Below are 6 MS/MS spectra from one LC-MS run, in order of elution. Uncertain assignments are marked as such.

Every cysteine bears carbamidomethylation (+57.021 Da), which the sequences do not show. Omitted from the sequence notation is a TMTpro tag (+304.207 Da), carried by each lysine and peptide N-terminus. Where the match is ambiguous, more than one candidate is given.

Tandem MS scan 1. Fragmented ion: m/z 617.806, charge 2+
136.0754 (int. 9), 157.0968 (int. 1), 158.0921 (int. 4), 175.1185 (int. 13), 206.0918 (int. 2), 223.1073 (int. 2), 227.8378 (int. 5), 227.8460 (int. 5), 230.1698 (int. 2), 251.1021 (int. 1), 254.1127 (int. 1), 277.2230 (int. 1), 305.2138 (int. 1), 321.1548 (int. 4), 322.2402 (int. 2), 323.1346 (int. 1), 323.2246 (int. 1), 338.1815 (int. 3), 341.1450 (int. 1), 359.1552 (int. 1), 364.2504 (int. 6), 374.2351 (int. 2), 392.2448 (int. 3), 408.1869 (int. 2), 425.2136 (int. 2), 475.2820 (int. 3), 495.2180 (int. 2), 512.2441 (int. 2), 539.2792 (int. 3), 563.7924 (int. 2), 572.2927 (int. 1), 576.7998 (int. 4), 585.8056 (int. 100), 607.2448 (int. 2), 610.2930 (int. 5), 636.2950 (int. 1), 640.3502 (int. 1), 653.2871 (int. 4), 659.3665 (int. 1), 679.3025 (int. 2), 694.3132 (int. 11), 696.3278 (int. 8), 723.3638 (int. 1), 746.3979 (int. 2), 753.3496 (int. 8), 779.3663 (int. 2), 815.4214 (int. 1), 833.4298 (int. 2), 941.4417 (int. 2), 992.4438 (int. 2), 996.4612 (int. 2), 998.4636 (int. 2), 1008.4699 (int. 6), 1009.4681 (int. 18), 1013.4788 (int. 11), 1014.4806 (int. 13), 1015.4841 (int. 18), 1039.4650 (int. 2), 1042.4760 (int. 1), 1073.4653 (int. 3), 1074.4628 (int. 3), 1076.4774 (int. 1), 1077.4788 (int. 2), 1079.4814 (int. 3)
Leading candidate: SM[Oxidation]PSSSYR
Match confidence: secure, 99%
Calculated mass: 1233.5984 Da; Bonds covered: 6 of 7; Neutral mass: 1233.597 Da; Order taken from the database: P3-S4
What each peak is: 136.0754 is imm(Y); 158.0921 is y1-NH3; 175.1185 is y1; 305.2138 is tag ion; 321.1548 is y2-NH3; 338.1815 is y2; 364.2504 is a1; 392.2448 is b1; 408.1869 is y3-NH3; 425.2136 is y3; 475.2820 is b2-CH4SO; 495.2180 is y4-NH3; 512.2441 is y4; 539.2792 is b2; 585.8056 is precursor-CH4SO 2+; 659.3665 is b4-CH4SO; 679.3025 is y6-NH3; 696.3278 is y6; 723.3638 is b4; 746.3979 is b5-CH4SO; 779.3663 is y7-CH4SO; 833.4298 is b6-CH4SO; 1042.4760 is b7-H2O

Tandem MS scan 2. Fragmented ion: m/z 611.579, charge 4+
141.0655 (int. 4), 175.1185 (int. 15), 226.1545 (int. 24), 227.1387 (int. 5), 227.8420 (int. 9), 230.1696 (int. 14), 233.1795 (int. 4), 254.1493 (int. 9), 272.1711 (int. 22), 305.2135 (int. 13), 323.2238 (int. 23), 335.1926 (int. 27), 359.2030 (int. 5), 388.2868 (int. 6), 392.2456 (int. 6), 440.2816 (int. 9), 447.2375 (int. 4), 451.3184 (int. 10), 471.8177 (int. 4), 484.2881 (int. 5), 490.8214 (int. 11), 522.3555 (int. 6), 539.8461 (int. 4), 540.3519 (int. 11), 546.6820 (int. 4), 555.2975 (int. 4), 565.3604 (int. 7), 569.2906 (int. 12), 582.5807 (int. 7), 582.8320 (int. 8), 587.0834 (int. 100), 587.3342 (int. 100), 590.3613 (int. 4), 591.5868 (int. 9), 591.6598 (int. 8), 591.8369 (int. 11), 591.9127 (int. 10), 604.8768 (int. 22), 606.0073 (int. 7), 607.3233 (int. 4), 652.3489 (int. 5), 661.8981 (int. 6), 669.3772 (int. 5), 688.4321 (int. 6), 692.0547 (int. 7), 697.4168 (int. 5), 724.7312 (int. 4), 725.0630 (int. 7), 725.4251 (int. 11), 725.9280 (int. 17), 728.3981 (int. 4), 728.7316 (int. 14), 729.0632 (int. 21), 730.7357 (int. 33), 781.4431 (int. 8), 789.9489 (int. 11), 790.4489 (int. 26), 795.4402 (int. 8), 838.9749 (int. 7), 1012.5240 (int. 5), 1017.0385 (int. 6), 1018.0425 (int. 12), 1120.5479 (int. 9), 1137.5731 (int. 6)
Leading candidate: SVGKVEPSSQS[Phospho]PGRSPR
Match confidence: favoured, 75%
Close rivals: SVGKVEPS[Phospho]SQSPGRSPR - outside chance, 10%; SVGKVEPSS[Phospho]QSPGRSPR - outside chance, 10%
Neutral mass: 2442.287 Da
What each peak is (best match): 175.1185 is y1; 272.1711 is y2; 305.2135 is tag ion; 335.1926 is y6 2+; 359.2030 is y3; 392.2456 is b1; 490.8214 is b4 2+; 540.3519 is b5 2+; 555.2975 is y5-NH3; 569.2906 is y11-H3PO4 2+; 587.0834 is precursor-H3PO4 4+; 587.3342 is precursor-H3PO4 4+ isotope; 604.8768 is b6 2+; 607.3233 is precursor-NH3 4+; 652.3489 is y6-NH3; 669.3772 is y6; 838.9749 is b11-H3PO4 2+; 1137.5731 is y11-H3PO4

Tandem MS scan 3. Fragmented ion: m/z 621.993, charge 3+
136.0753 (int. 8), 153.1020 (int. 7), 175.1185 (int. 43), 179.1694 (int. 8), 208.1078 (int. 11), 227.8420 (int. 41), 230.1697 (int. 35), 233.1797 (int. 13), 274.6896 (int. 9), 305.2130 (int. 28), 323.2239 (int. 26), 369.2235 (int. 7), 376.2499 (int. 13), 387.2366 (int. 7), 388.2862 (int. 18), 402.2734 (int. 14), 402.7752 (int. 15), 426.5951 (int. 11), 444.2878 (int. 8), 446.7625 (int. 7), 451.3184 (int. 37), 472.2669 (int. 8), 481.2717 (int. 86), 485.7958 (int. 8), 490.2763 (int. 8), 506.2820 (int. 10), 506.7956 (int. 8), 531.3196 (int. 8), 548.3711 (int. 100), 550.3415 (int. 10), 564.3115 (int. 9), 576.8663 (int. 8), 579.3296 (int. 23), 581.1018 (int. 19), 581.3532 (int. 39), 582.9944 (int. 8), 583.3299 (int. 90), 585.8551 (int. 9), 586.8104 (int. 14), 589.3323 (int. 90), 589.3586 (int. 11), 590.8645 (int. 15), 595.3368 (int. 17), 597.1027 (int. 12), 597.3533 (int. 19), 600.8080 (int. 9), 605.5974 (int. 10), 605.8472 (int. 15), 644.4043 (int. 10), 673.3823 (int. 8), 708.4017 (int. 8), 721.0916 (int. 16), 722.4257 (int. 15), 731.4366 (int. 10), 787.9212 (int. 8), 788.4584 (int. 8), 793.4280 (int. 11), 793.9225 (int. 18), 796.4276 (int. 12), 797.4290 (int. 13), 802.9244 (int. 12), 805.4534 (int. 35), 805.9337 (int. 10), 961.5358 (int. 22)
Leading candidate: RSLSGSS[Phospho]PCPK
Match confidence: probable, 95%
Calculated mass: 1862.9571 Da; Bonds covered: 5 of 10; Neutral mass: 1862.957 Da; Order taken from the database: R1-S6
What each peak is: 274.6896 is y2 2+; 305.2130 is tag ion; 446.7625 is b6 2+; 451.3184 is y1; 481.2717 is b7-H3PO4 2+; 531.3196 is b2-NH3; 548.3711 is y2; 589.3323 is precursor-H3PO4 3+; 644.4043 is b3-NH3; 708.4017 is y3; 731.4366 is b4-NH3; 788.4584 is b5-NH3; 805.4534 is y4; 961.5358 is b7-H3PO4

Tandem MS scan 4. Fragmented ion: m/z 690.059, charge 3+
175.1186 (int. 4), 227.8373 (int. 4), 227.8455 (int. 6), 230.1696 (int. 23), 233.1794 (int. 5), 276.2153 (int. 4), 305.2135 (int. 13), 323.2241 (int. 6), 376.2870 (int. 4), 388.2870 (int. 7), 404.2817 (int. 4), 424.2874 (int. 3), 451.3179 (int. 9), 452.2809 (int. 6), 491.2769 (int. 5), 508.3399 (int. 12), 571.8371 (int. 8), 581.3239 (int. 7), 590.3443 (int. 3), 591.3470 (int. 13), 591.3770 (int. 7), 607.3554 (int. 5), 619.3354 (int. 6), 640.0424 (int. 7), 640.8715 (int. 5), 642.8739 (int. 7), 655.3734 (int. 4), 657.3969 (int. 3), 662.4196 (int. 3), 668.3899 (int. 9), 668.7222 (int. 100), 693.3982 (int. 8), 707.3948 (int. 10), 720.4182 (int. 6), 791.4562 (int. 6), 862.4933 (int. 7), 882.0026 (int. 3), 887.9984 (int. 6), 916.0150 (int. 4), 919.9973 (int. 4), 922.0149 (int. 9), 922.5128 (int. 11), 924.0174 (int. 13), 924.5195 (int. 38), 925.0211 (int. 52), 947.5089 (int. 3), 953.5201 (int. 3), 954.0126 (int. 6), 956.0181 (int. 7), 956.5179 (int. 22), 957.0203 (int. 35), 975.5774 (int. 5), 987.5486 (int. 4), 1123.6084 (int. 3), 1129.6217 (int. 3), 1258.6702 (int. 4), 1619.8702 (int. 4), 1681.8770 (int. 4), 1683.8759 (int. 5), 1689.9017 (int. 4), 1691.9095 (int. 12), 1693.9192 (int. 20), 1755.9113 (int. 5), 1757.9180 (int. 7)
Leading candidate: FEKEAAEM[Oxidation]GK
Match confidence: probable, 90%
Calculated mass: 2067.1492 Da; Bonds covered: 8 of 9; Neutral mass: 2067.155 Da; Order taken from the database: K3-E4
What each peak is: 305.2135 is tag ion; 424.2874 is a1; 451.3179 is y1; 452.2809 is b1; 508.3399 is y2; 571.8371 is b4 2+; 581.3239 is b2; 591.3770 is y3-CH4SO; 607.3554 is b5 2+; 642.8739 is b6 2+; 655.3734 is y3; 668.7222 is precursor-CH4SO 3+; 707.3948 is b7 2+; 720.4182 is y4-CH4SO; 791.4562 is y5-CH4SO; 862.4933 is y6-CH4SO

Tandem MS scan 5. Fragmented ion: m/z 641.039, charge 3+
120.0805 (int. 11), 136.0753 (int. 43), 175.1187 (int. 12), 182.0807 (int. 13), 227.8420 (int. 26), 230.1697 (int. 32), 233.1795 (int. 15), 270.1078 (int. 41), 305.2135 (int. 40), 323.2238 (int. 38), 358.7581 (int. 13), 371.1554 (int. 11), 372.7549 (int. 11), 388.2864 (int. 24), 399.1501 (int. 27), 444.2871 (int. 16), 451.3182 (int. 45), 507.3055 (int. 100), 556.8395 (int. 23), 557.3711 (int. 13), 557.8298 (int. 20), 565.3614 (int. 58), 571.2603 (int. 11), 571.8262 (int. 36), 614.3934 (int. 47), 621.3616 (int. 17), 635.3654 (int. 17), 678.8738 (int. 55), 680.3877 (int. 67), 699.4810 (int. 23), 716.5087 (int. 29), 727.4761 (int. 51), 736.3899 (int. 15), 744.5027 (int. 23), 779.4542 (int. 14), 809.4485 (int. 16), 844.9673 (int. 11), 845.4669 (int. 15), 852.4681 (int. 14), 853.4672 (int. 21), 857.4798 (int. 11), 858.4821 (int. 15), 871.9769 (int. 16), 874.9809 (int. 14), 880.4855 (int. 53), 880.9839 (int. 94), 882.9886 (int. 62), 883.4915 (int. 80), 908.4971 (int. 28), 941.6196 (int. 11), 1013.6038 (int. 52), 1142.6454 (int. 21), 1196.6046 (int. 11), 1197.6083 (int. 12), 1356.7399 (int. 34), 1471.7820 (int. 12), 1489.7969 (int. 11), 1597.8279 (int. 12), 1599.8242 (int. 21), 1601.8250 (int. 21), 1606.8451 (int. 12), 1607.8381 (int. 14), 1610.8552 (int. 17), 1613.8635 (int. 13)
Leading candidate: RLGLPGDEVDNK
Match confidence: secure, 99%
Calculated mass: 1920.0926 Da; Bonds covered: 6 of 11; Neutral mass: 1920.095 Da; Order taken from the database: R1-L4, P5-D7
What each peak is: 270.1078 is PGD internal; 305.2135 is tag ion; 372.7549 is b4 2+; 399.1501 is PGDE internal; 451.3182 is y1; 507.3055 is b7 2+; 557.3711 is b2-NH3; 565.3614 is y2; 571.8262 is b8 2+; 614.3934 is b3-NH3; 621.3616 is b9 2+; 635.3654 is precursor-NH3 3+; 678.8738 is b10 2+; 680.3877 is y3; 716.5087 is a4; 727.4761 is b4-NH3; 744.5027 is b4; 779.4542 is y4; 908.4971 is y5; 1013.6038 is b7; 1142.6454 is b8; 1356.7399 is b10

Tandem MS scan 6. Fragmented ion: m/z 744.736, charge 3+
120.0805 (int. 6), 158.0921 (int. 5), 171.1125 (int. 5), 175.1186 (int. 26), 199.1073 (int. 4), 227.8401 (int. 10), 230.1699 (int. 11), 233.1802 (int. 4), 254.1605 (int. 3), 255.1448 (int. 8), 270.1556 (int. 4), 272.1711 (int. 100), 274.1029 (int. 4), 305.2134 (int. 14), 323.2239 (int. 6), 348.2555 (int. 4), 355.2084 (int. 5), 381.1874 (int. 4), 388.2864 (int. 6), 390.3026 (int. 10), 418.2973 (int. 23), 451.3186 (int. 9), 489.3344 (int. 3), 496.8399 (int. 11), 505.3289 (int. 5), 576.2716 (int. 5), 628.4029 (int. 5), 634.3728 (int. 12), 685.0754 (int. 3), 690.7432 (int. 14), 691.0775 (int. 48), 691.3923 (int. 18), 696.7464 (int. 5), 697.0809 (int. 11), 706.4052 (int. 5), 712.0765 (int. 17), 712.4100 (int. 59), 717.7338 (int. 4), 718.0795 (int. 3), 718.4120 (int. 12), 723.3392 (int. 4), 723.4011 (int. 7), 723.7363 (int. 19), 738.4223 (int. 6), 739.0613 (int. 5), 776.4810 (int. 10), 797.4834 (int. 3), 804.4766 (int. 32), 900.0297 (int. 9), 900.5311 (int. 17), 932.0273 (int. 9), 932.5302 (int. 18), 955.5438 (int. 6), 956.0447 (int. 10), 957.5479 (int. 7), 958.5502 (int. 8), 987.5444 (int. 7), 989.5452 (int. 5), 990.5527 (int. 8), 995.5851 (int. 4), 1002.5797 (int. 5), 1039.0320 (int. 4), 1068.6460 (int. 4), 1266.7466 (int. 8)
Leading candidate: ISEGLPTPTKM[Oxidation]T[Phospho]PR
Match confidence: secure, 98%
Calculated mass: 2231.1882 Da; Bonds covered: 8 of 13; Neutral mass: 2231.186 Da; Order taken from the database: P6-T7, P8-T12
What each peak is: 158.0921 is y1-NH3; 175.1186 is y1; 254.1605 is y2-H2O; 255.1448 is y2-NH3; 272.1711 is y2; 274.1029 is SEG internal; 305.2134 is tag ion; 355.2084 is y3-H3PO4; 390.3026 is a1; 418.2973 is b1; 505.3289 is b2; 634.3728 is b3; 691.3923 is b4; 712.0765 is precursor-H3PO4 3+; 723.4011 is precursor-CH4SO 3+; 739.0613 is precursor-NH3 3+; 776.4810 is a5; 804.4766 is b5; 932.0273 is b12-H3PO4 2+; 932.5302 is b12-H3PO4 2+ isotope; 1002.5797 is b7

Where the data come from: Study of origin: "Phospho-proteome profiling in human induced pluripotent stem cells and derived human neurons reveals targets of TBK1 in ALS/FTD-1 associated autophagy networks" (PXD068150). The origin of the sample is Homo sapiens. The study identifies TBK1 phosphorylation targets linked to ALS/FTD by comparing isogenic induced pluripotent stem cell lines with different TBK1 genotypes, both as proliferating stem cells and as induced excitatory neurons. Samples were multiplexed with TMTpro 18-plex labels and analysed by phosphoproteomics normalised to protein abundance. Sample details: method: TMTpro 18-plex, Orbitrap HCD MS2. Protease for the digest: trypsin. The fragmentation method was HCD.